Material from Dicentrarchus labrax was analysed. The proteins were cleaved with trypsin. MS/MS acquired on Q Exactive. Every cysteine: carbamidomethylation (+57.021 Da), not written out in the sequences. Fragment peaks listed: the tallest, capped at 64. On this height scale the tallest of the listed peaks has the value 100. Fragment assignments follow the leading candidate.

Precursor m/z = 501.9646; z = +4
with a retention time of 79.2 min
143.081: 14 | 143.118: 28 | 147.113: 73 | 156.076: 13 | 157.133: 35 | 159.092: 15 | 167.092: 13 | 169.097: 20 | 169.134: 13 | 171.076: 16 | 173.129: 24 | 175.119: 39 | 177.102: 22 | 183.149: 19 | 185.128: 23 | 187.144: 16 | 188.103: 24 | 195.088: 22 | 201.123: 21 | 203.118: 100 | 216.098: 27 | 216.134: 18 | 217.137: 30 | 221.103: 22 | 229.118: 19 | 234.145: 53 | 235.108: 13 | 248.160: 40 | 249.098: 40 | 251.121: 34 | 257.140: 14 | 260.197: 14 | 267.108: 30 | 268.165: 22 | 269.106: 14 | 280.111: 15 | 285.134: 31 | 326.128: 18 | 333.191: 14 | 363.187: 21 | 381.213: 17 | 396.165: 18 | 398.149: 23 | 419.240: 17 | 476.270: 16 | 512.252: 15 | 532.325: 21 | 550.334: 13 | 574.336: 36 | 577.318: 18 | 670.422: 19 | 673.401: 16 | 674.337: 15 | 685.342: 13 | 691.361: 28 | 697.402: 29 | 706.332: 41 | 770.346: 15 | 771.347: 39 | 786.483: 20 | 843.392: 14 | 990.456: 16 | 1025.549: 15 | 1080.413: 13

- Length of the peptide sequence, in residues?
  Residues: 15.

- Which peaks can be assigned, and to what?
  147.11 -> y1 +K, 234.15 -> y2 +S, 381.21 -> y3 +F, 512.25 -> y4 +M, 706.33 -> y6 +GH, 843.39 -> y7 +H, 990.46 -> y8 +F, 216.13 -> y2-H2O, 251.12 -> a2

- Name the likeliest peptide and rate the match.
  FMEHFYCFHGHMFSK
Reliability: near certain

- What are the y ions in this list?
  y1, y2, y3, y4, y6, y7 and y8.

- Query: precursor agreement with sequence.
  The mass error is +1.2 ppm, as the calculated m/z is 501.9640.